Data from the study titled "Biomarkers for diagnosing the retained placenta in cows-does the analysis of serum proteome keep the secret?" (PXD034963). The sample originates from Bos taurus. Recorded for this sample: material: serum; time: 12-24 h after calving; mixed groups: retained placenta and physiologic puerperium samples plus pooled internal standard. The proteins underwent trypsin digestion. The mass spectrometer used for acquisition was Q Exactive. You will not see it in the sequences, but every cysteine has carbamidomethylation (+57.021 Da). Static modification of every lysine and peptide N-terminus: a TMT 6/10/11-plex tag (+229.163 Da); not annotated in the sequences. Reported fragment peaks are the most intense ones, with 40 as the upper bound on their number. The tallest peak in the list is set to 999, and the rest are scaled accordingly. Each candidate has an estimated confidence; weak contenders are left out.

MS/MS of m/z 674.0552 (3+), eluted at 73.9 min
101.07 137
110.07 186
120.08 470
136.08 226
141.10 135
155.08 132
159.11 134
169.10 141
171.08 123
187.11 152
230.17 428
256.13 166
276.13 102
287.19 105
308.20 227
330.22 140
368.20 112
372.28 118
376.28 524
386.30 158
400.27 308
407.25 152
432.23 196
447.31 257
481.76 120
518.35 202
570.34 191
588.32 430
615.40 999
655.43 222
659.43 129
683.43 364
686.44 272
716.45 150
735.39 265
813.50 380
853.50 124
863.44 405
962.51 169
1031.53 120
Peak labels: 101.07 (immonium Q) | 120.08 (immonium F) | 141.10 (int(AP-CO)) | 159.11 (int(VS-CO)) | 169.10 (int(AP)) | 187.11 (int(VS)) | 230.17 (tag ion) | 276.13 (int(QF)) | 308.20 (y4^2+) | 376.28 (y1) | 447.31 (y2) | 518.35 (y3) | 588.32 (b3) | 615.40 (y4) | 686.44 (y5) | 735.39 (b4) | 863.44 (b5) | 962.51 (b6) | 1031.53 (b7-H2O)
Possible identities:
1. TEQFQVSVSVAPAAK [secure, 99%]
Formula: C85[13C]8H152N20[15N]2O27 | Calculated monoisotopic mass: 2019.1406 Da | Share of listed intensity explained: 59% | From protein: Inter-alpha-trypsin inhibitor heavy chain H4 (ITIH4, Q3T052) | Protein positions: 126-140